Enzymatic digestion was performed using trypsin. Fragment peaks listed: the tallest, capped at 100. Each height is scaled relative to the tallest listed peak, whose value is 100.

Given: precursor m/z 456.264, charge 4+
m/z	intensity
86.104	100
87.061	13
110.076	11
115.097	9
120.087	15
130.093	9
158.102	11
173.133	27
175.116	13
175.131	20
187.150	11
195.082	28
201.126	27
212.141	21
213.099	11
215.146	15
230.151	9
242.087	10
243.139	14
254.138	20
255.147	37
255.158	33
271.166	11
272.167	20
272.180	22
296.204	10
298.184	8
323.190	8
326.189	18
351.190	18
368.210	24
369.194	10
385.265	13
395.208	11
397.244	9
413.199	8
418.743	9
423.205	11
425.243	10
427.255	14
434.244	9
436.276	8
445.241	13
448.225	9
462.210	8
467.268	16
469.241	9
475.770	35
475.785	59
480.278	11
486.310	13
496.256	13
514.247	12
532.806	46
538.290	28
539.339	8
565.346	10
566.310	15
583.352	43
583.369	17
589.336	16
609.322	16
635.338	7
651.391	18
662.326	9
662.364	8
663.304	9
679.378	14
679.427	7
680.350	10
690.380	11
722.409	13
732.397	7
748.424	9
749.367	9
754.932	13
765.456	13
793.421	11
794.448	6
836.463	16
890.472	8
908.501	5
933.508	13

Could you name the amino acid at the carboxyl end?
R, that is, arginine.

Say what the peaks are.
a2 = 173.13, y1 = 175.12, b2 = 201.13, y2-NH3 = 255.15, y2 = 272.17, b3-H2O = 296.20, PNR internal = 368.21, y3 = 385.27, y7-NH3^2+ = 418.74, b4-H2O = 425.24, y7^2+ = 427.26, y8-NH3^2+ = 467.27, y8^2+ = 475.79, y4 = 486.31, y9^2+ = 532.81, y5-H2O = 565.35, y5-NH3 = 566.31, y5 = 583.35, y10^2+ = 589.34, y12^2+ = 690.38, y6-NH3 = 722.41, y13^2+ = 754.93, y7-NH3 = 836.46, y8-NH3 = 933.51

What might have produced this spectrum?
LSLETTLNPNRPTIPR
Reliability: confident